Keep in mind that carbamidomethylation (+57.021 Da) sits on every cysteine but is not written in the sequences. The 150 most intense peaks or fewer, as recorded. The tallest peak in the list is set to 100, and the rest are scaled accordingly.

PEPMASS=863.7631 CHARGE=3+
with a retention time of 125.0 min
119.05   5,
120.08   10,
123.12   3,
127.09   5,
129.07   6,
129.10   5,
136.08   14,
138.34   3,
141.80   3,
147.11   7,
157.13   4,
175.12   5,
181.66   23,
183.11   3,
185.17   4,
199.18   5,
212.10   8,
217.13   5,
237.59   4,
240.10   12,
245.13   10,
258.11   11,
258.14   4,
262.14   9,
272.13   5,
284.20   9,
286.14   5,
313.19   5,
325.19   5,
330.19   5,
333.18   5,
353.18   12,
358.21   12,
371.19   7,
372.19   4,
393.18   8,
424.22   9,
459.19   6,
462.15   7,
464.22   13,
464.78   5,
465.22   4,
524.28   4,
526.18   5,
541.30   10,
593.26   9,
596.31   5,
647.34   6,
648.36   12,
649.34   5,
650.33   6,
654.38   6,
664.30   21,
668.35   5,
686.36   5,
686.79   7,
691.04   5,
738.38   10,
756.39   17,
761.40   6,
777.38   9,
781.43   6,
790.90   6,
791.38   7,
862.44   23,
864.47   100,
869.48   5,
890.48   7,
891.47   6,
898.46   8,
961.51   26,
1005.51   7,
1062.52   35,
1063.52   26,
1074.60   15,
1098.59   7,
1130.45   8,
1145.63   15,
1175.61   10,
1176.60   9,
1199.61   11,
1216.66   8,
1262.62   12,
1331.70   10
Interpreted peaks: 147.11 is y1; 262.14 is y2; 393.18 is y3; 464.22 is y4; 593.26 is y5; 664.30 is y6; 777.38 is y7; 890.48 is y8; 1005.51 is y9; 1062.52 is y10; 1175.61 is y11; 1262.62 is y12; 258.11 is b2; 371.19 is b3; 756.39 is b8; 869.48 is b9; 1199.61 is b13; 129.10 is y1-H2O; 240.10 is b2-H2O; 353.18 is b3-H2O; 424.22 is b4-H2O; 596.31 is b6-H2O; 738.38 is b8-H2O; 272.13 is int(AEA); 286.14 is int(IGD); 313.19 is int(QIA); 465.22 is y4 iso1; 1063.52 is y10 iso1; 1176.60 is y11 iso1
What it could be:
  EQIAATAAISAGDQSIGDLIAEAMDK (0.99)
Formula: C108H181N29O42S
Calculated mass: 2588.2640 Da
Bonds covered: 17 of 25
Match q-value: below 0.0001
From protein: Chaperonin GroEL 2 (groEL2, P9WPE7)
Location: 141-166
Precursor neutral mass: 2588.267 Da
Residues the ladder does not order: E1-Q2, A4-A8, S10-D13
Apparently also in the isolation window: LLGIDAAIVGDLMATVR, charge 2, m/z 864.49; its peaks: 175.12 is y1; 284.20 is b3; 862.44 is y8; 961.51 is y9; 1074.60 is y10; 1331.70 is y13

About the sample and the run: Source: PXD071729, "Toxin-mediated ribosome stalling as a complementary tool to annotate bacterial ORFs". In terms of species, the sample is from Mycobacterium tuberculosis H37Rv. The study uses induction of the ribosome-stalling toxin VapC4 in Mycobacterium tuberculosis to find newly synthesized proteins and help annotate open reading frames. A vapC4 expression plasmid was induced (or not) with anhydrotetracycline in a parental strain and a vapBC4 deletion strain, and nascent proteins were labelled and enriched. Cleavage enzyme: trypsin. Acquired on Orbitrap Eclipse.